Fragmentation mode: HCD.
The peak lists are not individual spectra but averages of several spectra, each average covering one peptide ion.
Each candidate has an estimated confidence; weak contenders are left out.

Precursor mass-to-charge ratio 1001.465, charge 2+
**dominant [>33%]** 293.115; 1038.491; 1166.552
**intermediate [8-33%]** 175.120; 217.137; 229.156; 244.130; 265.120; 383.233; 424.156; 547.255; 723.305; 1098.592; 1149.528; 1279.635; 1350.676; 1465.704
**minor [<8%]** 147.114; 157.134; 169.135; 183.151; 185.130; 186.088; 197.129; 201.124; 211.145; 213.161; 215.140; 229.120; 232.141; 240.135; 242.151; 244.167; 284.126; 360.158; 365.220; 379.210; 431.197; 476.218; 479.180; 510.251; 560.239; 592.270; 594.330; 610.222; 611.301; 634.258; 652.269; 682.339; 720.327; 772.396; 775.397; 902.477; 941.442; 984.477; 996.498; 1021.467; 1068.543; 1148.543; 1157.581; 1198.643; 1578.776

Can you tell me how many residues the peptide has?
It contains 17 residues.

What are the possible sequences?
YEMLDAIQPQMATMFRG (99%)

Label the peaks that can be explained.
157.134 [int(AI-CO)] | 185.130 [int(AI)] | 201.124 [int(LD-CO)] | 229.120 [int(LD)] | 232.141 [y2+] | 242.151 [int(IQ)] | 265.120 [a2+] | 293.115 [b2+] | 360.158 [int(MLD)] | 379.210 [y3+] | 424.156 [b3+] | 431.197 [int(MLDA)] | 510.251 [y4+] | 611.301 [y5+] | 634.258 [b5-H2O+] | 652.269 [b5+] | 682.339 [y6+] | 723.305 [b6+] | 941.442 [y8+] | 1021.467 [y9-NH3+] | 1038.491 [y9+] | 1148.543 [y10-H2O+] | 1149.528 [y10-NH3+] | 1166.552 [y10+] | 1279.635 [y11+] | 1350.676 [y12+] | 1465.704 [y13+] | 1578.776 [y14+]

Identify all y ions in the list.
y2, y3, y4, y5, y6, y8, y9, y10, y11, y12, y13 and y14.

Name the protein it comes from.
Uncharacterized protein YbjX (ybjX, P75829), residues 314 to 330.

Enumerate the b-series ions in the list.
b2, b3, b5 and b6.